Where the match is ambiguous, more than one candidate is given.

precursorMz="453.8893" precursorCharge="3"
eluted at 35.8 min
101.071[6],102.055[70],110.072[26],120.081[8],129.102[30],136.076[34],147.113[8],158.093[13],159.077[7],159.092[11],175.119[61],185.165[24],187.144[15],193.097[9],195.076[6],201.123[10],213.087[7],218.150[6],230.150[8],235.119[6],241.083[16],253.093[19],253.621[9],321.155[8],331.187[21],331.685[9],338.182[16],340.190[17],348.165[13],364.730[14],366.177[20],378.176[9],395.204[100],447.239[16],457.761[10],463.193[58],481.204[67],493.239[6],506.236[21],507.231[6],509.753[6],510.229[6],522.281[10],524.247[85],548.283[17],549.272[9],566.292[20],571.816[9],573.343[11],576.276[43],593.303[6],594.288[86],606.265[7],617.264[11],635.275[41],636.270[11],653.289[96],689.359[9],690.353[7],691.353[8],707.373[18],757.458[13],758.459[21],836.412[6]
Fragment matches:
ion	m/z
y3	395.204
y5	653.289
b5	594.288
y4	524.247
a1	102.055
b4	481.204
y1	175.119
b4-H2O	463.193
b5-H2O	576.276
y5-H2O	635.275
Imm-Y	136.076
Imm-H	110.072
y4-H2O	506.236
b3	366.177
a5	566.292
internal-HD	253.093
b6	707.373
y2	338.182
y1-NH3	158.093
b3-H2O	348.165
a2	201.123
y4-H2O^2+	253.621
b6-H2O	689.359
y3-NH3	378.176
y2-NH3	321.155
b7	836.412
Candidate peptides:
#1 EVHDLIEEGYR, 0.99
Chemical formula: C59H90N16O21
Precursor error: -0.4 ppm
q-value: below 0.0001
Source protein: ATP-dependent zinc metalloprotease FtsH (ftsH, A1AZV8)
Position in protein: 547-557
Order not fixed by the main ion series: E1-H3

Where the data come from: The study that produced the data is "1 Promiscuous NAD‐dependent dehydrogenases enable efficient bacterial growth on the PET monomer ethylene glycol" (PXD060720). The specimen is from Paracoccus denitrificans SD1. Sample details: material: cells. For digestion, trypsin was used. Fragmentation was carried out by HCD, with Orbitrap Exploris 480 as the instrument.